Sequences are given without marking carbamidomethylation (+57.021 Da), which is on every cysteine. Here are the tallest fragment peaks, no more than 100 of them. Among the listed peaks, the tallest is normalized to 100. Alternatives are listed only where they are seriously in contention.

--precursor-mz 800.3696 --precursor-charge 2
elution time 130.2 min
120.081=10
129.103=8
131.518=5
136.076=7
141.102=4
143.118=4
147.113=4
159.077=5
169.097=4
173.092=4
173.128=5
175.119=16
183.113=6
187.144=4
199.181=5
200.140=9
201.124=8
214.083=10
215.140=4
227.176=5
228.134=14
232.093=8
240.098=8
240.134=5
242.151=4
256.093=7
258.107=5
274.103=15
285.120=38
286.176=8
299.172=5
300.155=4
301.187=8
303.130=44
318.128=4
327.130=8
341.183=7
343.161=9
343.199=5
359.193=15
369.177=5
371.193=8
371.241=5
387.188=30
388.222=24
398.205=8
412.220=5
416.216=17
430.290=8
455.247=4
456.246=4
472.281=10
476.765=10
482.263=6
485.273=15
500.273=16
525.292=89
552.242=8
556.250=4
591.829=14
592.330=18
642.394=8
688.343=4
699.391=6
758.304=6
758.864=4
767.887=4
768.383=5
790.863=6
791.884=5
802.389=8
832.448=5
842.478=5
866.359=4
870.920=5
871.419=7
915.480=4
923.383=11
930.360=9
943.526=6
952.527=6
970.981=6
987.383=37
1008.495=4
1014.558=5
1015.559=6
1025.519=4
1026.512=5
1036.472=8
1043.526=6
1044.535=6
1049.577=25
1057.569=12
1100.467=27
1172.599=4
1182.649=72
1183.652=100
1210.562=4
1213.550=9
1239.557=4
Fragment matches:
y9	987.38
b4	387.19
y10	1100.47
y1	175.12
b5	500.27
a4	359.19
b3	274.10
y9-CH4SO	923.38
y11	1213.55
y8	930.36
y10-CH4SO	1036.47
b3-H2O	256.09
imm. Y	136.08
b5-H2O	482.26
b4-H2O	369.18
b2	159.08
y8-CH4SO	866.36
y4	556.25
Proposed peptide: GTDIILGGN[Deamidated]SDYM[Oxidation]AR, 95%
Modified residues: deamidation on N9 and oxidation on M13 | Elemental formula: C66H106N18O26S | Mass error: +0.0 ppm | Share of listed intensity explained: 21% | Bond coverage: 8 of 14 | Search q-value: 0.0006 | Precursor neutral mass: 1598.725 Da | Residues whose order the peaks leave open: G1-T2, G8-D11, Y12-A14

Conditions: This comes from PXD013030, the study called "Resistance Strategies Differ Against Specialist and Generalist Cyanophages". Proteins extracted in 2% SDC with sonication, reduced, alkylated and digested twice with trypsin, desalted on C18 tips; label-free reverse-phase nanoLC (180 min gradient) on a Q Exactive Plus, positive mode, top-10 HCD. Sample details: organism: Synechococcus; treatment: cyanophage infection. The peptides result from digestion with trypsin. Fragmentation technique: HCD.